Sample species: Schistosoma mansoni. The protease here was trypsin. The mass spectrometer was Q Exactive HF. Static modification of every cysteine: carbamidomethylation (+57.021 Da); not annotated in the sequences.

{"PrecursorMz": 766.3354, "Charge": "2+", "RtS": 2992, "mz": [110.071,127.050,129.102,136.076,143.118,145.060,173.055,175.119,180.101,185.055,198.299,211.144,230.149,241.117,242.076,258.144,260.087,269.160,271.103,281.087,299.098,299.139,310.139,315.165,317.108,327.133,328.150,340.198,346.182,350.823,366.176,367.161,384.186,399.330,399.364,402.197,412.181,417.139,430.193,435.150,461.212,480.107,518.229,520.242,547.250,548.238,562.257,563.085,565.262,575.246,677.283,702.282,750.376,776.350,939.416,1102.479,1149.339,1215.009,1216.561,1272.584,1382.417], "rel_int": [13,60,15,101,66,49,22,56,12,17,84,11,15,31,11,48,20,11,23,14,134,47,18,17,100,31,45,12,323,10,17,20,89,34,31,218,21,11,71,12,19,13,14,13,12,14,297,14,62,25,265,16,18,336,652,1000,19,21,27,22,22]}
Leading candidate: N[Deamidated]GSGIYYVDTDGNR
How sure: very strong
Molecular formula: C64H94N18O26
Precursor error: -1.6 ppm
Backbone bonds with an ion: 11 of 13
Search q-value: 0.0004
Taxon: Schistosoma mansoni
Order taken from the database: N1-G2, G12-N13
Fragment assignments: 136.076 = imm Y | 145.060 = a2 | 173.055 = b2 | 175.119 = y1 | 242.076 = b3-H2O | 258.144 = internal SGI | 260.087 = b3 | 299.098 = b4-H2O | 299.139 = internal YY-CO | 315.165 = internal GSGI | 317.108 = b4 | 327.133 = internal YY | 346.182 = y3 | 402.197 = a5 | 412.181 = b5-H2O | 430.193 = b5 | 461.212 = y4 | 562.257 = y5 | 575.246 = b6-H2O | 677.283 = y6 | 776.350 = y7 | 939.416 = y8 | 1102.479 = y9 | 1272.584 = y11